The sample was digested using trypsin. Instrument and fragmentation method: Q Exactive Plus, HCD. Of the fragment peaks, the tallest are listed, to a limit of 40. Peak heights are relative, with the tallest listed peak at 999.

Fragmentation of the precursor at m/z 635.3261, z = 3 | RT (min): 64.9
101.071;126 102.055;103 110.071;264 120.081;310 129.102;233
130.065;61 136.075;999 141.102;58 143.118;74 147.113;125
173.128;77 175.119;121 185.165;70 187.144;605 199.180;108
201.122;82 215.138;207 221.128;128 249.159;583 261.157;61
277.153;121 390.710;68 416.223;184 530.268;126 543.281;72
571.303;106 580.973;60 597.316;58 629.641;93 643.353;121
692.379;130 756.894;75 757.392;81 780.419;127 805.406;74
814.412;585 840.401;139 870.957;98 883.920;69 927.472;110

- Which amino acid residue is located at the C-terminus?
  R, that is, arginine.

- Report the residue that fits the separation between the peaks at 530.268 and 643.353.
  Gap of 113.085 observed, consistent with residue mass 113.084 for leucine or isoleucine (L/I).

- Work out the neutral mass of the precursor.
  M = (m/z − 1.00728) × 3 = 1902.956 Da.

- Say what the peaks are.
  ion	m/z
y1	175.12
y4	416.22
y5	530.27
y6	643.35
y7	780.42
y7²⁺	390.71
y8	927.47
y10²⁺	571.30
y11²⁺	692.38
y12²⁺	756.89
y13²⁺	814.41
y13³⁺	543.28
y14²⁺	870.96
y14³⁺	580.97
b2	277.15
y13-H2O²⁺	805.41
a2	249.16
precursor-NH3³⁺	629.64
internal-TI-CO	187.14
internal-TI	215.14
imm E	102.06
imm H	110.07
imm F	120.08
imm Y	136.08
y12²⁺ 13C	757.39

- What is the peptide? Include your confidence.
  YLDEK(+114.04)TIFHLNPSGR (0.99)